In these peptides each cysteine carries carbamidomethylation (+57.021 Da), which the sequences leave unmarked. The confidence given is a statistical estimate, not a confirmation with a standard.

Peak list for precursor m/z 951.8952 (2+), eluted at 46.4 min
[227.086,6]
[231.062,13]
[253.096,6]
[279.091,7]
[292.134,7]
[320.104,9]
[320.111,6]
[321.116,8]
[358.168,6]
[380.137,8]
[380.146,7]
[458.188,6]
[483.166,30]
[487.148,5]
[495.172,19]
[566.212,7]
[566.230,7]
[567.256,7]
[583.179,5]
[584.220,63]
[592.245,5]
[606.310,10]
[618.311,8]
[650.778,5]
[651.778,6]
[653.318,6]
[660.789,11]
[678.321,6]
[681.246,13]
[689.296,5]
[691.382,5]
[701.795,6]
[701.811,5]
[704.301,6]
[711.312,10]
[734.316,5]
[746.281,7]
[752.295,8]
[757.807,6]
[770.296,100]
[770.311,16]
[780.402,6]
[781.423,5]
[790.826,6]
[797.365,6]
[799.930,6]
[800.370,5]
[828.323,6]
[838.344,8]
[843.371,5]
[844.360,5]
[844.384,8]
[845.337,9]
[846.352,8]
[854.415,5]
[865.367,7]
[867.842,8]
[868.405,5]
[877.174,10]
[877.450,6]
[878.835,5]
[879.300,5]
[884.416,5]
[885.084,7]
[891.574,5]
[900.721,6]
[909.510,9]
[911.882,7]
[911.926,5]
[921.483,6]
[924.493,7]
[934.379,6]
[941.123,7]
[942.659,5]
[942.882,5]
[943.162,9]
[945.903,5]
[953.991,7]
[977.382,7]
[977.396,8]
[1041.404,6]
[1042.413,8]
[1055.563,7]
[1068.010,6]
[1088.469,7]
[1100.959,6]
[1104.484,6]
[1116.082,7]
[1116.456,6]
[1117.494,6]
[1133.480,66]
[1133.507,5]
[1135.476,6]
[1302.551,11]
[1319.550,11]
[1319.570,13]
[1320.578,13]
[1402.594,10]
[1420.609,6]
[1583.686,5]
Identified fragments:
mz,ion
320.111,y3+ +DDA
483.166,y4+ +Y
584.220,y5+ +T
770.296,y6+ +W
1041.404,y9+ +DGV
292.134,b2+ +QY
592.245,b5+ +AND
977.396,b9+
1133.480,b11+ +GV
1319.570,b12+ +W
1420.609,b13+ +T
1583.686,b14+ +Y
566.212,y5-H2O+
752.295,y6-H2O+
746.281,b7-NH3+
844.360,b8-H2O+
845.337,b8-NH3+
1116.456,b11-NH3+
1302.551,b12-NH3+
1402.594,b13-H2O+
942.882,precursor-H2O++
231.062,internal DD
380.146,internal TYD
495.172,internal TYDD
1320.578,b12+ iso1
Best hit: QYANDNGVDGVWTYDDA
P(correct): 0.99
Mods: none
Calculated mass: 1901.7704 Da
Mass error: +2.9 ppm
Cleavages seen: 8 of 16
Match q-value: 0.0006
Species: Streptococcus sp.
Neutral mass: 1901.776 Da
Order not fixed by the main ion series: Q1-Y2, A3-D5, N6-V8, G10-V11, D15-A17

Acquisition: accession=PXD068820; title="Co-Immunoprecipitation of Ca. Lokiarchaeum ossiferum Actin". The origin of the sample is Candidatus Lokiarchaeum ossiferum. Experimental condition: material: formaldehyde-crosslinked cell lysate; treatment: anti-Lokiactin antibody pull-down; extract: immunoprecipitation, on-bead digest. For digestion, trypsin was used. The experiment used timsTOF HT as its mass spectrometer.